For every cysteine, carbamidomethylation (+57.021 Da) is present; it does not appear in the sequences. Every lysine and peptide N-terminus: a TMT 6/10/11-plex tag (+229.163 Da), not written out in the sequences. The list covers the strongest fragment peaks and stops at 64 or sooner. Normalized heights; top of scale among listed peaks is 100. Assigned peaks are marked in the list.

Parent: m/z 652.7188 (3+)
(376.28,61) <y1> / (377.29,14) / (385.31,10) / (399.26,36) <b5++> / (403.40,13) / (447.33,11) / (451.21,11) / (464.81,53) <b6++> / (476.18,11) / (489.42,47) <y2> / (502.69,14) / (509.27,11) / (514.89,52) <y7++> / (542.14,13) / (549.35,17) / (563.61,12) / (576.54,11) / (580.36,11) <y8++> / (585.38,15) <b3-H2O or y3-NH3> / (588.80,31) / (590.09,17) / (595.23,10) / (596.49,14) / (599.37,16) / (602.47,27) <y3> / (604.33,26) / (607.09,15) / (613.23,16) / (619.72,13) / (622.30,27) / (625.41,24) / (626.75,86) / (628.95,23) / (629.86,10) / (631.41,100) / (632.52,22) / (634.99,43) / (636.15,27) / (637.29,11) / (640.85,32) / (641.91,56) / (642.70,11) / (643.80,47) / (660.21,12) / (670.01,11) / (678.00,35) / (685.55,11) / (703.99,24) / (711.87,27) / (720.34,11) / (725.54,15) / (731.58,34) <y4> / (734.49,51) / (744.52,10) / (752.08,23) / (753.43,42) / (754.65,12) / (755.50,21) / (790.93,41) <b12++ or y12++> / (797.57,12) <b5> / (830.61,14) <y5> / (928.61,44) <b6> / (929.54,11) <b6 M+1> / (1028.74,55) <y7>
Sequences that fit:
1. M[+15.9949]LLGHMPTVELLK 0.90
2. MLLGHM[+15.9949]PTVELLK 0.05
Positional isomers that this scan does not fully resolve.
PTMs: oxidation on M1
Precursor error: -0.4 ppm
Share of listed intensity explained: 31%
Bonds covered: 7 of 12
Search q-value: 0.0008
Protein's organism: Homo sapiens
Stretches of unproven order: M1-H5, P7-T8

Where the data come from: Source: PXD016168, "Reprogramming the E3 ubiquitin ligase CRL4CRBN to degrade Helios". Sample source (organism): Homo sapiens. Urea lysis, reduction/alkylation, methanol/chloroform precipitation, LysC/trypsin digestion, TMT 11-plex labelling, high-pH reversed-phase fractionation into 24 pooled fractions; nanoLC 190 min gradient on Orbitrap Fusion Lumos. The sample: run type: fraction series; strain: Jurkat; material: cells; health: T-cell acute lymphoblastic leukemia cell line; time: 4 hours; tmt channels: vehicle (DMSO) x3, ALV1 1 µM, ALV2 1 µM; fraction: 14. Digestion was done with trypsin. How were the spectra acquired? On Orbitrap Fusion Lumos, using CID. Low-resolution MS/MS; allow 0.5 m/z on fragment masses.